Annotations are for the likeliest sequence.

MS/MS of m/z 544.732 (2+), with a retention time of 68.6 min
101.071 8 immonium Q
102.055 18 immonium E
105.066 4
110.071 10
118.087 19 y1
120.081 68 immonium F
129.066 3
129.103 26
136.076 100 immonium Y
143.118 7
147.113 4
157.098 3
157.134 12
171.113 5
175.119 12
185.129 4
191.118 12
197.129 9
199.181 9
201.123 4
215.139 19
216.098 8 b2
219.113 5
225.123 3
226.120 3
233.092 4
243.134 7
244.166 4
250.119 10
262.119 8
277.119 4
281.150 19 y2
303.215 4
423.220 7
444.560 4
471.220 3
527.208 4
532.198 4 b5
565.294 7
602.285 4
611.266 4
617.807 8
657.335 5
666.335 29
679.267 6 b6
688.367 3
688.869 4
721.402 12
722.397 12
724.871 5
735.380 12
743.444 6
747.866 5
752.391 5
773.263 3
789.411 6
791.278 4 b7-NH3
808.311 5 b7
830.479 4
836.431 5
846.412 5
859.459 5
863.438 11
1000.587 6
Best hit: SQSDNFEYV
Confidence in the match: favoured, 70%
Measured neutral mass: 1087.449 Da

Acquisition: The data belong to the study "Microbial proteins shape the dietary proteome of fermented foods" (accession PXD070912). The sample: material: tempeh; extract: SDS lysate, S-Trap tryptic peptides. Proteins were subjected to digestion with trypsin. Instrument = Orbitrap Exploris 480; fragmentation = HCD.